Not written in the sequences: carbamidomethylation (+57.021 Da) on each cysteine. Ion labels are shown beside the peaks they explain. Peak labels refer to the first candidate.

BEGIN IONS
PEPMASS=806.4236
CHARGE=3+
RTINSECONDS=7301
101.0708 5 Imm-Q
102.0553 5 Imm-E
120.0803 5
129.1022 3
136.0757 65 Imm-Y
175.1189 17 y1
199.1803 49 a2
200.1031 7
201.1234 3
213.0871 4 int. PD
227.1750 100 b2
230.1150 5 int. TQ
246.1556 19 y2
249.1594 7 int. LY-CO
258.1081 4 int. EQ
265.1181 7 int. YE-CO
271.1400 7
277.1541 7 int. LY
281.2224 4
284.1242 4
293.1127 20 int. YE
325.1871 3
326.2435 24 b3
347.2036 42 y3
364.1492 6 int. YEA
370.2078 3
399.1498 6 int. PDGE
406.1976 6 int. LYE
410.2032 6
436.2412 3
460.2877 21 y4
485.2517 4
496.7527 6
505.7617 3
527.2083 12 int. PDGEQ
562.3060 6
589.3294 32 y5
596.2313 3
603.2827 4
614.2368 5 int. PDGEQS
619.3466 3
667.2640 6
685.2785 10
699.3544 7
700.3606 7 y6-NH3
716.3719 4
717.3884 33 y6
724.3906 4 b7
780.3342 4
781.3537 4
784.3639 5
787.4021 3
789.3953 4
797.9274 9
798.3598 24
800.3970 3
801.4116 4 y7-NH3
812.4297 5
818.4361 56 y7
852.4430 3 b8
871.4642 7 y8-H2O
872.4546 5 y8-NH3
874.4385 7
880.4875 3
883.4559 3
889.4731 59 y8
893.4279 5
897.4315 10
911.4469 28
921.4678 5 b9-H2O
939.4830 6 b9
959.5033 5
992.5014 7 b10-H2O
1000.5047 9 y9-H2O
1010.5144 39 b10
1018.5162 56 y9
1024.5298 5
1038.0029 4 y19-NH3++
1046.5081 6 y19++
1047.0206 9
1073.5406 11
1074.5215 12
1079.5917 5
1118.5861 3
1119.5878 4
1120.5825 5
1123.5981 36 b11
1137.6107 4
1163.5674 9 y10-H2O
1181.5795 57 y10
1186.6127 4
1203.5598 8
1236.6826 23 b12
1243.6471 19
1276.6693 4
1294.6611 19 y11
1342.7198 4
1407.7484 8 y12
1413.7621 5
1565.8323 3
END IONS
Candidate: LIVPDGEQSALLYEATQEITAR [99%]
PTMs: none; Chemical formula: C106H173N27O37; Calculated mass: 2416.2486 Da; Mass error: +0.2 ppm; Explained intensity: 74%; Cleavages seen: 17 of 21; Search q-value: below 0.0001; Order not shown by the fragments: P4-E7

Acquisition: Proteins were proteolysed with trypsin. MS instrument: Orbitrap Exploris 480 | fragmentation: HCD.